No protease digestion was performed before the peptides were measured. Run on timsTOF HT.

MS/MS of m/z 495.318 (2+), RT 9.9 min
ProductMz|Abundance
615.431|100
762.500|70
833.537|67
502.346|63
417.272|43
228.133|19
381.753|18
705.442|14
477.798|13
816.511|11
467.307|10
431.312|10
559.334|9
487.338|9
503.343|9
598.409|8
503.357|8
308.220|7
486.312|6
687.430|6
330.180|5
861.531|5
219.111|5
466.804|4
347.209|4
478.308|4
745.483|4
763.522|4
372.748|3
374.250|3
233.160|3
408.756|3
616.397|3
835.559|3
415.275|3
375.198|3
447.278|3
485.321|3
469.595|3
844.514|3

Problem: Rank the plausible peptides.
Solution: GVAFLARKK (0.99)

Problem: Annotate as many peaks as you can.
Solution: 228.133 is b3 | 308.220 is y5 2+ | 347.209 is a4 | 375.198 is b4 | 381.753 is y6 2+ | 408.756 is y7-NH3 2+ | 417.272 is y7 2+ | 431.312 is y3 | 466.804 is y8 2+ | 485.321 is y4-NH3 | 486.312 is parent-H2O 2+ | 502.346 is y4 | 559.334 is b6 | 598.409 is y5-NH3 | 615.431 is y5 | 745.483 is y6-NH3 | 762.500 is y6 | 816.511 is y7-NH3 | 833.537 is y7

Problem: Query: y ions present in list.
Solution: y3, y4, y5, y6, y7 and y8.

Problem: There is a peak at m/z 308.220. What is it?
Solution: m/z 308.220 corresponds to y5 2+, i.e. the last 5 residues (LARKK), charge 2+.

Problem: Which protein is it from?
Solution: Cell cycle exit and neuronal differentiation protein 1 (Cend1, Q9JKC6), residues 141 to 149.

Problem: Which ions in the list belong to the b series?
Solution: b3, b4 and b6.